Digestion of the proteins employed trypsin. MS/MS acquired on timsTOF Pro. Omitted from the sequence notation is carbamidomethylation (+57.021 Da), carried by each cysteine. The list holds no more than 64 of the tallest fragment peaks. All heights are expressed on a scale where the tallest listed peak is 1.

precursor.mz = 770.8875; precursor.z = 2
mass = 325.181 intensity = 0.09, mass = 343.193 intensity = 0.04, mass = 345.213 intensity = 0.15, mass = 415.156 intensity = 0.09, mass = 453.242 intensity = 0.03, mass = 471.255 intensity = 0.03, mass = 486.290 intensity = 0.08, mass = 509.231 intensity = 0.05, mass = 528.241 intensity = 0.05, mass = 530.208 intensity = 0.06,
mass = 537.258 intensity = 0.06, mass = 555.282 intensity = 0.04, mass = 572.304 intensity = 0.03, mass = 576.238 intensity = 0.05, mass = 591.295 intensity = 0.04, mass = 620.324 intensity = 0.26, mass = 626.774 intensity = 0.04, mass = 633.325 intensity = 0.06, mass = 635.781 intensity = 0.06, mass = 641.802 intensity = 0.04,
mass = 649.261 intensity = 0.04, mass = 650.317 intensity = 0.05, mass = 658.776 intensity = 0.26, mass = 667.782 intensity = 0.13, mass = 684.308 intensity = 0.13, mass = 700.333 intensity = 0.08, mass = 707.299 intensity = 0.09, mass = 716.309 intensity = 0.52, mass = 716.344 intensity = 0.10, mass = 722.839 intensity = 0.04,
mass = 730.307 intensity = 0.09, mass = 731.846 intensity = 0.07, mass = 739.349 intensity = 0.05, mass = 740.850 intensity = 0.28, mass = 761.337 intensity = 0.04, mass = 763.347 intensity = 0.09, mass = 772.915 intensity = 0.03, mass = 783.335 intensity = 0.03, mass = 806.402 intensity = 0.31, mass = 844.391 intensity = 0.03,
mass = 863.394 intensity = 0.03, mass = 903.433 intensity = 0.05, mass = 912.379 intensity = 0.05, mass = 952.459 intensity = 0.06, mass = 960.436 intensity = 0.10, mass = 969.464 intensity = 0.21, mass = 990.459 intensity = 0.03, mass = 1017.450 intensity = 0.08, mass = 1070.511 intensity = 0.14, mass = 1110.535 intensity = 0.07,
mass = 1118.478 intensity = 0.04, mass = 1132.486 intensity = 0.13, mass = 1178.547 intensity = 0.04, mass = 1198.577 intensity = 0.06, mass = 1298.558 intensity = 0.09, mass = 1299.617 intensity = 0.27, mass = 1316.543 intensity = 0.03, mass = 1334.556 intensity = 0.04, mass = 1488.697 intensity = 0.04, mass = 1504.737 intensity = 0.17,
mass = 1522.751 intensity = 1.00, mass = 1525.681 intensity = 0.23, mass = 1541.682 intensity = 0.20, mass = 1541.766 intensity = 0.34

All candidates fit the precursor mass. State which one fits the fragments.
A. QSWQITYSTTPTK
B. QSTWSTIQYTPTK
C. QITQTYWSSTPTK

C
Matched b and y ions stand at 1 for A, 1 for B and 11 for C.

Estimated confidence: almost certain, 99%
Explained peaks: 345.213 y3, 620.324 y6, 806.402 y7, 969.464 y8, 1070.511 y9, 1198.577 y10, 1299.617 y11, 650.317 y11++, 343.193 b3, 471.255 b4, 572.304 b5, 641.802 y11-NH3++, 453.242 b4-H2O, 555.282 b5-NH3, 903.433 b7-H2O, 990.459 b8-H2O, 1178.547 b10-H2O